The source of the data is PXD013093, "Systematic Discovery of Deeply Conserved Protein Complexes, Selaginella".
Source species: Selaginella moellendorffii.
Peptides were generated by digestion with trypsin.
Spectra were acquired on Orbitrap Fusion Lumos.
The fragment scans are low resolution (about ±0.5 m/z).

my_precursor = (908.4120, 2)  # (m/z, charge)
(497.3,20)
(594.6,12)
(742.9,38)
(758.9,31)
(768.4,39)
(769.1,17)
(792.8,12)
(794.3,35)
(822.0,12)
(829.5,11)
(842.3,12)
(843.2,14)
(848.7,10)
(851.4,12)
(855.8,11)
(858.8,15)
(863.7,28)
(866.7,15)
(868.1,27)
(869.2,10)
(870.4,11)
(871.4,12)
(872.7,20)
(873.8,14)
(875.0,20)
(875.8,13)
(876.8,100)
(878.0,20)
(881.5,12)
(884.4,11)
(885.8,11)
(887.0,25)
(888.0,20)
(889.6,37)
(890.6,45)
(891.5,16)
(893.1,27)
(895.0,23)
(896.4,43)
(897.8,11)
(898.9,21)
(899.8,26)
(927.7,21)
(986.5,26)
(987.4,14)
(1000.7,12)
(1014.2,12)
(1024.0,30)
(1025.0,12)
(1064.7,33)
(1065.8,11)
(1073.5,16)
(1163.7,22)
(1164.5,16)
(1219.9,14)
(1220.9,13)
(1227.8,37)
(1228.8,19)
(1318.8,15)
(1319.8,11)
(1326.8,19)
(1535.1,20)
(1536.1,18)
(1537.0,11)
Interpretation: NDFIVYHNFGEM[Oxidation]SAR
Estimated probability: 90%
Chemical formula: C80H114N22O25S
Error: +2.7 ppm
Bonds covered: 5 of 14
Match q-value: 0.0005
Measured neutral mass: 1814.809 Da
Order not shown by the fragments: N1-D2, F3-I4, N8-R15
What each peak is: 794.3 -> y13 2+ | 889.6 -> b7 | 899.8 -> precursor-H2O 2+ | 927.7 -> y8 | 1064.7 -> y9 | 1065.8 -> y9 13C | 1227.8 -> y10 | 1228.8 -> y10 13C | 1318.8 -> b11-H2O | 1326.8 -> y11